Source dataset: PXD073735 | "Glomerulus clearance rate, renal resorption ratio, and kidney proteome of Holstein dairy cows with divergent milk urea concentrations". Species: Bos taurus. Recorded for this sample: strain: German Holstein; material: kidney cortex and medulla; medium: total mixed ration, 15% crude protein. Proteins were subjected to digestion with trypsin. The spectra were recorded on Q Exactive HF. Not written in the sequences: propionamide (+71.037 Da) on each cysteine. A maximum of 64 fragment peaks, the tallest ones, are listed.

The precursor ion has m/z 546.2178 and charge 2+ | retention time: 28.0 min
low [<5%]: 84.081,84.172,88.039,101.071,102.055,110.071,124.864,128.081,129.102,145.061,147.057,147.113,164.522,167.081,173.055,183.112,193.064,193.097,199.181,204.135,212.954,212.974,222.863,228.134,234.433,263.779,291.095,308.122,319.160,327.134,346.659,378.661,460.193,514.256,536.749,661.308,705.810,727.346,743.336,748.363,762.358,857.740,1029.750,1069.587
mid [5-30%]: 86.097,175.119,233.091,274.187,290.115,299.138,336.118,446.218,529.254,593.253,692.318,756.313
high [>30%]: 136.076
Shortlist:
  DGYYM(ox)RPC: secure
Modified residues: oxidation on M5 | Molecular formula: C46H66N12O15S2 | Calculated mass: 1090.4212 Da | Precursor error: -0.1 ppm | Explained intensity: 66% | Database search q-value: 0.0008 | Source protein: 4-trimethylaminobutyraldehyde dehydrogenase (ALDH9A1, Q2KJH9) | Organism: Bos taurus | Observed mass: 1090.421 Da | Peptide ends: one end was not made by the enzyme
Assigned peaks:
88.039  a1
136.076  imm Y
145.061  a2
173.055  b2
193.064  y1
290.115  y2
299.138  int. YY-CO
308.122  a3
327.134  int. YY
336.118  b3
346.659  y5-CH4SO++
378.661  y5++
446.218  y3
460.193  y6++
529.254  y4-CH4SO
593.253  y4
692.318  y5-CH4SO
756.313  y5